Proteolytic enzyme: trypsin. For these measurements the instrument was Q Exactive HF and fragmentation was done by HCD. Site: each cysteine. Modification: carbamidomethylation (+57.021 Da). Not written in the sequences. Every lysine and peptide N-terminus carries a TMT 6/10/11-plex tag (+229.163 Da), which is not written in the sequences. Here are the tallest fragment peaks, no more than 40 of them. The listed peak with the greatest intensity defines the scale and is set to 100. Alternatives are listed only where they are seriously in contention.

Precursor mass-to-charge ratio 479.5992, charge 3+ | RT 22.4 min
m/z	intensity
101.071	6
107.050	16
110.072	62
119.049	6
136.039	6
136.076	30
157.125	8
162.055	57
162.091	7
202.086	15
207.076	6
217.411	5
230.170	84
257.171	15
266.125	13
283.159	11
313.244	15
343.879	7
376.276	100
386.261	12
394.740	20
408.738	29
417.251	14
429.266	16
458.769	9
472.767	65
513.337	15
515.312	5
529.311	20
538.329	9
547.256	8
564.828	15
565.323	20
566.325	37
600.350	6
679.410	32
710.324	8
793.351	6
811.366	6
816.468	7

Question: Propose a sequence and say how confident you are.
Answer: N[Deamidated]DSYTLHK [highly likely]

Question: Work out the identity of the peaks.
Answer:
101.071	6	none
107.050	16	none
110.072	62	immonium H
119.049	6	none
136.039	6	none
136.076	30	immonium Y
157.125	8	none
162.055	57	none
162.091	7	none
202.086	15	none
207.076	6	none
217.411	5	none
230.170	84	cleaved tag
257.171	15	y2++
266.125	13	none
283.159	11	none
313.244	15	none
343.879	7	none
376.276	100	y1
386.261	12	none
394.740	20	none
408.738	29	none
417.251	14	none
429.266	16	none
458.769	9	none
472.767	65	none
513.337	15	y2
515.312	5	none
529.311	20	none
538.329	9	none
547.256	8	b3
564.828	15	none
565.323	20	none
566.325	37	none
600.350	6	none
679.410	32	none
710.324	8	b4
793.351	6	b5-H2O
811.366	6	b5
816.468	7	none

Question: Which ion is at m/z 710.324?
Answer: The ion b4 gives the peak at m/z 710.324; it corresponds to the first 4 residues (NDSY), charge 1+.

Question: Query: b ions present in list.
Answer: b3, b4 and b5.

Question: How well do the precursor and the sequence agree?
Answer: The theoretical m/z is 479.5977, which gives an error of +3.1 ppm.

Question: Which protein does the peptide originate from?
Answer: 26S proteasome regulatory subunit 8 (Psmc5, P62198), residues 118 to 125.